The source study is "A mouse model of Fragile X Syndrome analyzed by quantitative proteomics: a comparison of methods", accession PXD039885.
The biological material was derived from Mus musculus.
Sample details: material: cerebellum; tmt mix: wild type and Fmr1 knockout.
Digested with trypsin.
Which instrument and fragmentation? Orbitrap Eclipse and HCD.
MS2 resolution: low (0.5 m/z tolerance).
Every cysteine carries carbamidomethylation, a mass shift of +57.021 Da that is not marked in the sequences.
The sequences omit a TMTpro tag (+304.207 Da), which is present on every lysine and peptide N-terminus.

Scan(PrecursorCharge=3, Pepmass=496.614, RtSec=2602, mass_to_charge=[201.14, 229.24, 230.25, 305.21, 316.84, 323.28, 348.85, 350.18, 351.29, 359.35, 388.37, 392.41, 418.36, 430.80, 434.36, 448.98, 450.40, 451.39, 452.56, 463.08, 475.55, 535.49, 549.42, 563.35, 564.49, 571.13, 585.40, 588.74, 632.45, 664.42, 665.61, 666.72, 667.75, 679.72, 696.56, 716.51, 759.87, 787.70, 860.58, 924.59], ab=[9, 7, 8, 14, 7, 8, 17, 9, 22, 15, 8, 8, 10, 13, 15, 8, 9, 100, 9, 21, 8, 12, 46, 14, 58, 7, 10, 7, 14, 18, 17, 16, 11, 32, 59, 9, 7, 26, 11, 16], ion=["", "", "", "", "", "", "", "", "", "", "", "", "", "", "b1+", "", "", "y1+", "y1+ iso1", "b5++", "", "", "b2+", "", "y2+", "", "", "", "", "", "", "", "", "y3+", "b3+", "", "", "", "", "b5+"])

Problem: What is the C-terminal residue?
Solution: Lysine, written K.

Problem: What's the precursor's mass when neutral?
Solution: The m/z less the proton mass (1.00728), all multiplied by 3, is 1486.820 Da.

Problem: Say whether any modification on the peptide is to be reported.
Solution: Yes, the peptide bears oxidation on M3.

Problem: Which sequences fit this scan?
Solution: EDM[+15.9949]IDIK [very high, 99%]

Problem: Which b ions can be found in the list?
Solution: b1, b2, b3 and b5.